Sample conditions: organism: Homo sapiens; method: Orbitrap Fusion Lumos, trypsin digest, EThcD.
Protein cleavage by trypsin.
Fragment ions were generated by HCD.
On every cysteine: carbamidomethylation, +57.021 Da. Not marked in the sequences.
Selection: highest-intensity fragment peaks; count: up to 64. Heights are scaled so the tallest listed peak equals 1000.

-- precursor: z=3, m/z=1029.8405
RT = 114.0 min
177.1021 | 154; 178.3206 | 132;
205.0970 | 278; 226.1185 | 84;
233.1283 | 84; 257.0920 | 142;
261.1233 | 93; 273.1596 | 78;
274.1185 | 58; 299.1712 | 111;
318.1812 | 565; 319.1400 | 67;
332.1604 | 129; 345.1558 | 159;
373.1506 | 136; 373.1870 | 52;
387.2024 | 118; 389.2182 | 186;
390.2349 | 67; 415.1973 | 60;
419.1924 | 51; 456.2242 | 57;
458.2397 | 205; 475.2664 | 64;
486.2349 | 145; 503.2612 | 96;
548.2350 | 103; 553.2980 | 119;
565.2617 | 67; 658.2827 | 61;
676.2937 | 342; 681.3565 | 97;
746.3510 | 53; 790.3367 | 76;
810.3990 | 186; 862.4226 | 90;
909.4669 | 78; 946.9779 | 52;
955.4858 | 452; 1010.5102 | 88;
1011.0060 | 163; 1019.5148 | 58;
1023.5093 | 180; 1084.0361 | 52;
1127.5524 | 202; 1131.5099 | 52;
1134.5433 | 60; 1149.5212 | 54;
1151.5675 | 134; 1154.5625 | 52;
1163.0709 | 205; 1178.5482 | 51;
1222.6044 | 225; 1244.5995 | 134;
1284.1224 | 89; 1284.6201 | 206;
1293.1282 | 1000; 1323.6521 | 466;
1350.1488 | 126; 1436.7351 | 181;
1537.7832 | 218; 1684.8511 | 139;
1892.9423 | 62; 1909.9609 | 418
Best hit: GFLANPYASEQPQFTITAQNVEQYKDK [secure]
Modified residues: none
Molecular formula: C139H207N35O45
Mass error: +0.4 ppm
Explained intensity: 83%
Bond coverage: 22 of 26
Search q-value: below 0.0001
Measured neutral mass: 3086.500 Da
Residues the ladder does not order: G1-F2, P12-Q13, K25-K27
Assigned peaks: 1293.1282 -> y22++, 318.1812 -> b3, 1323.6521 -> y11, 955.4858 -> y16++, 1909.9609 -> y16, 676.2937 -> PYASEQ internal, 205.0970 -> b2, 1222.6044 -> y10, 1537.7832 -> y13, 1284.6201 -> y22-NH3++, 1163.0709 -> y20++, 1127.5524 -> y19++, 810.3990 -> y6, 389.2182 -> b4, 1436.7351 -> y12, 1023.5093 -> y8, 1011.0060 -> y17-NH3++, 177.1021 -> a2, 486.2349 -> b5-NH3, 1684.8511 -> y14, 1244.5995 -> y21++, 1151.5675 -> y9, 332.1604 -> PYA internal, 1350.1488 -> y23++, 553.2980 -> y4, 299.1712 -> LAN internal, 548.2350 -> PYASE internal, 681.3565 -> y5, 503.2612 -> b5, 261.1233 -> PY internal, 1284.1224 -> y22-H2O++, 1010.5102 -> y17-H2O++, 233.1283 -> PY-CO internal, 226.1185 -> QP internal, 909.4669 -> y7, 390.2349 -> y3, 475.2664 -> a5, 1892.9423 -> y16-NH3, 1134.5433 -> y9-NH3, 1019.5148 -> y17++, 746.3510 -> b7-NH3, 373.1870 -> PQF internal, 1084.0361 -> y18++, 946.9779 -> y16-NH3++, 1154.5625 -> y20-NH3++, 1178.5482 -> b11, 419.1924 -> PYAS internal